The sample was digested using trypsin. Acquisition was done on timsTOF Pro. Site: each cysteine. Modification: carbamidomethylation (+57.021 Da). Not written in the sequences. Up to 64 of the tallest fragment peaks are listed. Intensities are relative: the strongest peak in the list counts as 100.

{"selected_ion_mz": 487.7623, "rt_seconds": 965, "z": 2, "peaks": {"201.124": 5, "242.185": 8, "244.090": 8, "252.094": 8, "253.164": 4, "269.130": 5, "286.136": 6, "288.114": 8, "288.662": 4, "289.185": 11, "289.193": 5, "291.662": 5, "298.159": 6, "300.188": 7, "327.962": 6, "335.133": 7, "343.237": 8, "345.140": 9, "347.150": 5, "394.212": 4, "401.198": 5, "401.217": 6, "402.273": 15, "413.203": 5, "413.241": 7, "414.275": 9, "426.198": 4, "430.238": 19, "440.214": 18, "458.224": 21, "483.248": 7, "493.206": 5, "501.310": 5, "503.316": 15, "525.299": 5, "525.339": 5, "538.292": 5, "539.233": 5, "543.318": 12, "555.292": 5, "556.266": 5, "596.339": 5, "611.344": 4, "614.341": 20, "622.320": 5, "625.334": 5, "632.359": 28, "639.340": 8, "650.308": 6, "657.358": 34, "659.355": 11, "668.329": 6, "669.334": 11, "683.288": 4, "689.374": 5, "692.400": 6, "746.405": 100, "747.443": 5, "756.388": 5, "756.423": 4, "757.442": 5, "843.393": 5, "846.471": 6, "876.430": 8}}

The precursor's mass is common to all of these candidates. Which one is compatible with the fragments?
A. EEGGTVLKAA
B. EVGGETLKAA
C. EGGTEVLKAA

(B)
Looking at matched b and y ions, we get 2 for A, 7 for B and 4 for C.

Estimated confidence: 0.99
Peak labels: 201.124 a2+, 244.090 GGE internal, 286.136 b3+, 289.185 y3+, 345.140 GGET internal, 401.198 GETL internal, 402.273 y4+, 503.316 y5+, 614.341 y6-H2O+, 632.359 y6+, 668.329 b7-H2O+, 689.374 y7+, 746.405 y8+